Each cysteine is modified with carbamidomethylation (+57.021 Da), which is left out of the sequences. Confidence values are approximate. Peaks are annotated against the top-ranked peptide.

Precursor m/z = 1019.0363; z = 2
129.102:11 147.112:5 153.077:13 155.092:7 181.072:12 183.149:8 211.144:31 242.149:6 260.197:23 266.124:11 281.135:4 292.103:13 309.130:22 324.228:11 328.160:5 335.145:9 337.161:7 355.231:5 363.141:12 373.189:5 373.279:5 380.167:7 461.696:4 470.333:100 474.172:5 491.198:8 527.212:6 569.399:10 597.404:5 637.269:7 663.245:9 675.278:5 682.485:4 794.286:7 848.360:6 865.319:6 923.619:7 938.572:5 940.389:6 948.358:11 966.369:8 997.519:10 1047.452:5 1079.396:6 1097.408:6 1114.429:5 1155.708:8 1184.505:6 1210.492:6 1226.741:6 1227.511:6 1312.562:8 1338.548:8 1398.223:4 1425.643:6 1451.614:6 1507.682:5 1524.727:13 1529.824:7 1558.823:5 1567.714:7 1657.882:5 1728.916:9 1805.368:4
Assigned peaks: 147.112: y1 +K, 260.197: y2 +L, 373.279: y3 +L, 470.333: y4 +P, 569.399: y5 +V, 682.485: y6 +L, 923.619: y8 +LQ, 1155.708: y10 +TM, 1226.741: y11 +A, 1529.824: y14 +GDM, 1657.882: y15 +Q, 1728.916: y16 +A, 181.072: b1 +(carb)-H, 309.130: b2 +Q, 380.167: b3 +A, 1114.429: b10, 1227.511: b11 +L, 1567.714: b14 +QLV, 129.102: y1-H2O, 292.103: b2-NH3, 363.141: b3-NH3, 491.198: b4-NH3, 663.245: b6-NH3, 794.286: b7-NH3, 865.319: b8-NH3, 966.369: b9-NH3, 1097.408: b10-NH3, 1210.492: b11-NH3, 1338.548: b12-NH3, 1451.614: b13-NH3, 153.077: a1, 281.135: a2, 183.149: internal-PL-CO, 211.144: internal-PL, 242.149: internal-LQ, 324.228: internal-PLL, 328.160: internal-QAQ, 355.231: internal-LQL, 373.189: internal-MLQ
ID: (carb)-HQAQGDMATMLQLVPLLK
Match probability: 0.99
Lower-ranked matches: none
Modifications: carbamylation on the N-terminus; Calculated mass: 2036.0547 Da; Error: +1.6 ppm; Intensity explained: 72%; Cleavages seen: 14 of 17; Protein match: Cholesterol side-chain cleavage enzyme, mitochondrial (CYP11A1, P05108); Protein positions: 361-378; Precursor neutral mass: 2036.058 Da; Residues whose order the peaks leave open: G5-M7, T9-M10

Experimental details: The sample comes from Homo sapiens. Experimental condition: clinical group: histologically normal; time: fetal; material: testis; extract: basic reversed-phase peptide fractionation; method: basic reversed-phase fractionation, LTQ Orbitrap Elite; fraction: 02. Proteins were digested with trypsin. The technique used to fragment the peptides was HCD.